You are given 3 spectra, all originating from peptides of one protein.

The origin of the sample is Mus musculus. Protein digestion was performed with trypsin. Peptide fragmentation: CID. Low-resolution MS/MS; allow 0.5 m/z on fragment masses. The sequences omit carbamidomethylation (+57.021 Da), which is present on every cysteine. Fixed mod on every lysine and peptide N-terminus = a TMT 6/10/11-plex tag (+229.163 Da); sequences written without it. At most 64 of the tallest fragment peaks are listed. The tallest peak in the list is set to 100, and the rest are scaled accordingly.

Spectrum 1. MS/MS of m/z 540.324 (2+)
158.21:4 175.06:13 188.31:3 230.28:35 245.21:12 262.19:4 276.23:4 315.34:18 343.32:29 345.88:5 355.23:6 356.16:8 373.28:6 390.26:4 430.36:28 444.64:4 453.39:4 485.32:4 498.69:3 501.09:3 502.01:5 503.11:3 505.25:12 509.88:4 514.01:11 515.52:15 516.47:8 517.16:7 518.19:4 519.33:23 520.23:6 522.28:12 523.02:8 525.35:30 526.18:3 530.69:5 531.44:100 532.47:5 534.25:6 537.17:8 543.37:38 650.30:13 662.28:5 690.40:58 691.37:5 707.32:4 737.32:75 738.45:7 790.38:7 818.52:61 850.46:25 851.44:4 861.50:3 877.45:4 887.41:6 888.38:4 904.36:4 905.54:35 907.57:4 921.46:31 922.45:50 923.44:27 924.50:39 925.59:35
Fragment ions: 175.06 (y1 +R), 262.19 (y2 +S), 390.26 (y3 +Q), 537.17 (y4 +F), 650.30 (y5 +L), 737.32 (y6 +S), 343.32 (b1 +L), 430.36 (b2 +S), 543.37 (b3 +L), 690.40 (b4 +F), 818.52 (b5 +Q), 905.54 (b6 +S), 245.21 (y2-NH3), 519.33 (y4-H2O), 525.35 (b3-H2O), 887.41 (b6-H2O), 315.34 (a1), 515.52 (a3), 531.44 (parent-H2O²⁺), 526.18 (b3-H2O M+1), 691.37 (b4 M+1), 738.45 (y6 M+1)
Suggested sequence: LSLFQSR
Confidence in the match: near certain

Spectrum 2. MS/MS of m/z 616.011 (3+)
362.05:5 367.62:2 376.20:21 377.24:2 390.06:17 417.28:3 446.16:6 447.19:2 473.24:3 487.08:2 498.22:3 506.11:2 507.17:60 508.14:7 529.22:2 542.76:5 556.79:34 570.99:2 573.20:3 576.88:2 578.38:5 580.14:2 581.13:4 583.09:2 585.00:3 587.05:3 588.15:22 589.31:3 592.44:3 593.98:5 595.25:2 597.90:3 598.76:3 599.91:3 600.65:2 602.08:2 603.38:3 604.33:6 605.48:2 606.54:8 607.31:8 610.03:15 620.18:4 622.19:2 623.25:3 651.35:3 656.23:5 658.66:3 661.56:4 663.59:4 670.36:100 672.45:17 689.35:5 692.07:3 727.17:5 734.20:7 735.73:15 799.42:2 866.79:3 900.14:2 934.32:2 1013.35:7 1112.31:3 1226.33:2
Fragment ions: 376.20 (y1 +K), 507.17 (y2 +M), 620.18 (y3 +I), 734.20 (y4 +N), 417.28 (y5²⁺ +V), 1013.35 (b6), 1112.31 (b7 +V), 556.79 (b7²⁺), 670.36 (b9²⁺ +NI), 735.73 (b10²⁺ +M), 656.23 (a3), 610.03 (parent-H2O³⁺), 377.24 (y1 M+1), 508.14 (y2 M+1)
Suggested sequence: YYQTDLVNIMK
Confidence in the match: near certain

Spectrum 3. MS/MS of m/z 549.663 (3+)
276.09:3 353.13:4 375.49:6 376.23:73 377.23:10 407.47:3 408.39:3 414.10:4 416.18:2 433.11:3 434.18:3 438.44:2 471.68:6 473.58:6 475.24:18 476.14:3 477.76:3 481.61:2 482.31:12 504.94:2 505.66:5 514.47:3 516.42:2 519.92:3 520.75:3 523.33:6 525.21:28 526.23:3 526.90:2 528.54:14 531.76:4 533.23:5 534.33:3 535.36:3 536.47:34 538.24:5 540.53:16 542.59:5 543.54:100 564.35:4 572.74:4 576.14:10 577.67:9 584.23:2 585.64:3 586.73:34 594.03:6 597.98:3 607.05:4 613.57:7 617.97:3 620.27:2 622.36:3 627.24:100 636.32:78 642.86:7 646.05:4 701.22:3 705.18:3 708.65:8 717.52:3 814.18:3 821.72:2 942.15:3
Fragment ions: 376.23 (y1 +K), 475.24 (y2 +V), 576.14 (y3 +T), 701.22 (b4), 536.47 (b7²⁺ +LQE), 586.73 (b8²⁺ +T), 636.32 (b9²⁺ +V), 577.67 (b8-H2O²⁺), 627.24 (b9-H2O²⁺), 543.54 (parent-H2O³⁺), 377.23 (y1 M+1), 476.14 (y2 M+1)
Suggested sequence: IQTELQETVK
Confidence in the match: near certain

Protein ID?
F-BAR and double SH3 domains protein 2 (Fchsd2, Q3USJ8).

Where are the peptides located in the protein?
IQTELQETVK (137-146), LSLFQSR (177-183), YYQTDLVNIMK (225-235).

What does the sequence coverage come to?
Of the 740 residues in the protein, the peptides cover 28, or 4%.